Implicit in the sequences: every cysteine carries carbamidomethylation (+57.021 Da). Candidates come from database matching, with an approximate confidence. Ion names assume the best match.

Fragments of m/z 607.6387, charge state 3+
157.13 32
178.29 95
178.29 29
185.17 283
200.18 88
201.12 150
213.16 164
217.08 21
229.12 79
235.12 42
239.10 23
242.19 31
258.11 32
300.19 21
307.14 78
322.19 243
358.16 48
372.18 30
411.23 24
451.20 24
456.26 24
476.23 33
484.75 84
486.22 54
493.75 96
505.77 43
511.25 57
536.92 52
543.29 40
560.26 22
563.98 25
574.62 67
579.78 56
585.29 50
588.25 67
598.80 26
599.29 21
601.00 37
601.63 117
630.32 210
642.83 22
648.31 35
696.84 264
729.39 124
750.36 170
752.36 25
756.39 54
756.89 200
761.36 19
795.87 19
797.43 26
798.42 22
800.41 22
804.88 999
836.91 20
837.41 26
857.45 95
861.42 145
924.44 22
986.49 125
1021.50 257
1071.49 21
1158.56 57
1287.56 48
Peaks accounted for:
322.19,y2 +FR
837.41,y7
924.44,y8 +S
1021.50,y9 +P
511.25,y9^2
1158.56,y10 +H
579.78,y10^2
648.31,y11^2 +H
696.84,y12^2 +P
761.36,y13^2 +E
804.88,y14^2 +S
536.92,y14^3
861.42,y15^2 +L
574.62,y15^3
213.16,b2 +VL
300.19,b3 +S
800.41,b7
750.36,b14^2
752.36,y13-H2O^2
795.87,y14-H2O^2
411.23,b4-H2O
185.17,a2
601.63,precursor-H2O^3
201.12,int. LS
217.08,int. SE
235.12,int. PH
372.18,int. PHH
451.20,int. SEPH
585.29,int. PSGELT
Candidate sequences:
1. VLSEPHHPSGELTDFR - 0.99
Modified residues: none | Molecular formula: C80H121N23O26 | Calculated mass: 1819.8853 Da | Share of listed intensity explained: 63% | Cleavages seen: 10 of 15

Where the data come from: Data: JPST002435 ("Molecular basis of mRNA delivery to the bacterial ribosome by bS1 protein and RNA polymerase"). The sample under study is from Escherichia coli. Conditions of this sample: fraction: peptide SEC fraction 10. The digest was prepared with trypsin. Instrument: Orbitrap Fusion Lumos, HCD.